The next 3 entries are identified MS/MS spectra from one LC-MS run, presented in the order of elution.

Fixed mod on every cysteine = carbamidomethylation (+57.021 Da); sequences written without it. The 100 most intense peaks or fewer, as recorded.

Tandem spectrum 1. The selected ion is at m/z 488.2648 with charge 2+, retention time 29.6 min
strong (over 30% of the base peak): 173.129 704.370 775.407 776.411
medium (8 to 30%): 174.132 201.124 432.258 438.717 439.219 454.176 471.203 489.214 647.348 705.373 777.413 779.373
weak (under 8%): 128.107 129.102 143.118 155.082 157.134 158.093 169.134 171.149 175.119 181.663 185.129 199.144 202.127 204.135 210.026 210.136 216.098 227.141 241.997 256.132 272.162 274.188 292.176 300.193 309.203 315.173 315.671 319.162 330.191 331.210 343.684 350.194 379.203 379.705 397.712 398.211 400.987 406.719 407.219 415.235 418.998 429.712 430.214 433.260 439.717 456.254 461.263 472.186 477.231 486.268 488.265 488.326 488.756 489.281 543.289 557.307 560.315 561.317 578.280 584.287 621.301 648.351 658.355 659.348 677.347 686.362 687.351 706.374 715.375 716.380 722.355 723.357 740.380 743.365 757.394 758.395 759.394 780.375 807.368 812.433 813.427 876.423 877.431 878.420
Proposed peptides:
1) SLAGSQTGVR (prob. 99%)
Precursor mass error: +0.6 ppm | Cleavages seen: 8 of 9 | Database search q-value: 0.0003 | Species: Mycobacterium tuberculosis | Measured neutral mass: 974.515 Da
Peaks accounted for:
157.13  internal-LA-CO
158.09  y1-NH3
173.13  a2
174.13  a2 iso1
175.12  y1
185.13  internal-LA
201.12  b2
202.13  b2 iso1
216.10  internal-SQ
272.16  b3
274.19  y2
315.17  y6-H2O++
331.21  y3
343.68  y7-H2O++
379.20  y8-H2O++
379.71  y8-H2O++ iso1
415.24  y4-NH3
432.26  y4
433.26  y4 iso1
488.27  precursor++
543.29  y5-NH3
560.32  y5
561.32  y5 iso1
647.35  y6
648.35  y6 iso1
686.36  y7-H2O
704.37  y7
705.37  y7 iso1
706.37  y7 iso2
757.39  y8-H2O
775.41  y8
776.41  y8 iso1
777.41  y8 iso2

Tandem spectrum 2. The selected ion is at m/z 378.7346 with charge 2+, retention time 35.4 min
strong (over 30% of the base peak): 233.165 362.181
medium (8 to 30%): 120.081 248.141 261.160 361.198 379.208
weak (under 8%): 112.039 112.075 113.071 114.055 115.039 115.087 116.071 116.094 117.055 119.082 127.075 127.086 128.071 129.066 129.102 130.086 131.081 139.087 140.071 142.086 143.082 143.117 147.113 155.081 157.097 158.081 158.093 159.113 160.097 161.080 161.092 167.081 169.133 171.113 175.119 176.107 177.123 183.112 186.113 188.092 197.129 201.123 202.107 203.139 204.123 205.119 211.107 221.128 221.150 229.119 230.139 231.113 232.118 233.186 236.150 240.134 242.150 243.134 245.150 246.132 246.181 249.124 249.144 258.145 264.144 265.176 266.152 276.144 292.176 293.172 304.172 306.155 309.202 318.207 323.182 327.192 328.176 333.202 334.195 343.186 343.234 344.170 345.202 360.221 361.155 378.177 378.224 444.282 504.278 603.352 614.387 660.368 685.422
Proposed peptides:
1) AAGLTPVK (prob. 90%)
Precursor mass error: +0.7 ppm | Cleavages seen: 6 of 7 | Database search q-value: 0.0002 | Species: Mycobacterium tuberculosis | Measured neutral mass: 755.455 Da
Peaks accounted for:
115.09  a2
129.10  y1-H2O
130.09  y1-NH3
143.08  b2
147.11  y1
246.18  y2
343.23  y3
444.28  y4
614.39  y6
685.42  y7

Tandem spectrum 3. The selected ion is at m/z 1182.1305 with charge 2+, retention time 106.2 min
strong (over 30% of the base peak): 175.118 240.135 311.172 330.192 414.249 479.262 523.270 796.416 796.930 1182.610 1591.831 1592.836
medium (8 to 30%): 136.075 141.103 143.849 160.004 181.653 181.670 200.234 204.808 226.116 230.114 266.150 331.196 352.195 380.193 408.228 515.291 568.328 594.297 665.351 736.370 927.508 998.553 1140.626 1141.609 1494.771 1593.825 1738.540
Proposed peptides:
1) AASVGSLSVPPAWAAANQAVTPAAR (prob. 90%)
Precursor mass error: +3.0 ppm | Cleavages seen: 9 of 24 | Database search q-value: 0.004 | Measured neutral mass: 2362.246 Da
Peaks accounted for:
175.12  y1
230.11  b3
240.14  internal-PAA
266.15  internal-PPA
311.17  b4-H2O
414.25  y4
515.29  y5
523.27  internal-PPAWA
796.42  y16++
927.51  y9
998.55  y10
1140.63  y12
1494.77  y15
1591.83  y16
1592.84  y16 iso1

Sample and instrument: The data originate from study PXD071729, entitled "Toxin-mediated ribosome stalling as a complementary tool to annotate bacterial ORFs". Species: Mycobacterium tuberculosis H37Rv. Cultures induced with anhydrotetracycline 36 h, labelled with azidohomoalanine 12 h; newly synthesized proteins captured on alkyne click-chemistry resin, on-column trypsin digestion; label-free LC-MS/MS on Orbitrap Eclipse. Protein cleavage by trypsin. Note that the instrument was Orbitrap Eclipse.